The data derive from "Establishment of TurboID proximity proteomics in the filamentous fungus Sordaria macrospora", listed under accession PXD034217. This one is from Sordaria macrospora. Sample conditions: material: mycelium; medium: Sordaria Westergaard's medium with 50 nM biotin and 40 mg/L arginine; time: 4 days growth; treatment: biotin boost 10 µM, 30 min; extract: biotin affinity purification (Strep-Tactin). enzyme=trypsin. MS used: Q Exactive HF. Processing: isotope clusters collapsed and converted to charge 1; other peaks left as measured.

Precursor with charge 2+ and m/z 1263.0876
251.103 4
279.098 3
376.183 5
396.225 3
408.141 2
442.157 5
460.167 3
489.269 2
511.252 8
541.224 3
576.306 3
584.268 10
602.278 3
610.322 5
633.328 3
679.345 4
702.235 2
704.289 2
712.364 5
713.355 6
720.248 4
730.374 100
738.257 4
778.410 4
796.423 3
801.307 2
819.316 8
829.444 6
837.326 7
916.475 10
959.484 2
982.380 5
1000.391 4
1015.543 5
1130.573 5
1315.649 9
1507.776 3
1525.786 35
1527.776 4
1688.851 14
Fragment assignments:
376.18,y3+
489.27,y4+
730.37,y7+
829.44,y8+
916.48,y9+
1015.54,y10+
1130.57,y11+
1315.65,y13+
1525.79,y15+
1688.85,y16+
279.10,b2+
408.14,b3+
738.26,b7+
837.33,b8+
1000.39,b9+
712.36,y7-H2O+
1507.78,y15-H2O+
720.25,b7-H2O+
819.32,b8-H2O+
982.38,b9-H2O+
251.10,a2+
396.23,internal-PLGQ
511.25,internal-PLGQD
584.27,internal-PGSLND
610.32,internal-PLGQDV
Candidate sequences:
- DYEGTGDVYPLGQDVSVPGSLNDK 0.99
Modified residues: none
Formula: C109H165N27O42
Precursor mass error: +0.0 ppm
Bond coverage: 13 of 23
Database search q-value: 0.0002
Protein: APP protein (app, Q50JB7)
Location: 17-40
Organism: Sordaria macrospora
Precursor neutral mass: 2524.161 Da